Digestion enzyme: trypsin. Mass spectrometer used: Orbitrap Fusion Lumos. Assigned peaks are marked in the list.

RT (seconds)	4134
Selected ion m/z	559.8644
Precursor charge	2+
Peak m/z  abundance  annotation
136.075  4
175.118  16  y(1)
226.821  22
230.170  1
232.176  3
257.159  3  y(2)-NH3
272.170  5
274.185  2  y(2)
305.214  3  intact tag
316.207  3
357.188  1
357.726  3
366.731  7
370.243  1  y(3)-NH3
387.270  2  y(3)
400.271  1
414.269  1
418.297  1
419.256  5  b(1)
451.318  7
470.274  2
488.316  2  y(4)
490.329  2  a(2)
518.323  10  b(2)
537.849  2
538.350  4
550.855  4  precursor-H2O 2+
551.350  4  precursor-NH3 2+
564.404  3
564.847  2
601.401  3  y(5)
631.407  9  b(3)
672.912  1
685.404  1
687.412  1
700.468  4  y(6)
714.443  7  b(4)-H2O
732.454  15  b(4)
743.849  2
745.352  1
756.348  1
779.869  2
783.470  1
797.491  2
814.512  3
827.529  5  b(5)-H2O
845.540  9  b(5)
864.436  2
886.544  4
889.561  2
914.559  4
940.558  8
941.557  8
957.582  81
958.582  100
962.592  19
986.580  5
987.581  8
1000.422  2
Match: [TMTpro]-NVLTLVR
Confidence: 0.99
Chemical formula: C44[13C]7H92N12[15N]2O13; Theoretical neutral mass: 1117.7144 Da; Precursor mass error: -0.1 ppm; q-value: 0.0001; Neutral mass: 1117.714 Da; Residues whose order the peaks leave open: none